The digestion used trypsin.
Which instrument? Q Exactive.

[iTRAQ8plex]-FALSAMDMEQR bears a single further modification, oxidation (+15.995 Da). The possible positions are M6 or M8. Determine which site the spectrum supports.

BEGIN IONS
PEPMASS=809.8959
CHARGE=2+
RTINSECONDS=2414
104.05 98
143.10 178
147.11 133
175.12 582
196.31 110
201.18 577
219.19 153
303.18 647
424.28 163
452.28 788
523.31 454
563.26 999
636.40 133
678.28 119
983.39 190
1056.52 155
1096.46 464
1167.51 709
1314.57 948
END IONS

The modification resides on M6; written in full, [iTRAQ8plex]-FALSAM[Oxidation]DMEQR. What is seen for y4+ at 563.26, y5+ at 678.28 and b7+ at 1056.52 fits M6 and does not fit M8.

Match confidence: confident
Fragment assignments: 563.26 y4+ | 452.28 b1+ | 1167.51 y10+ | 303.18 y2+ | 175.12 y1+ | 1096.46 y9+ | 523.31 b2+ | 983.39 y8+ | 424.28 a1+ | 1056.52 b7+ | 636.40 b3+ | 678.28 y5+ | 104.05 immonium M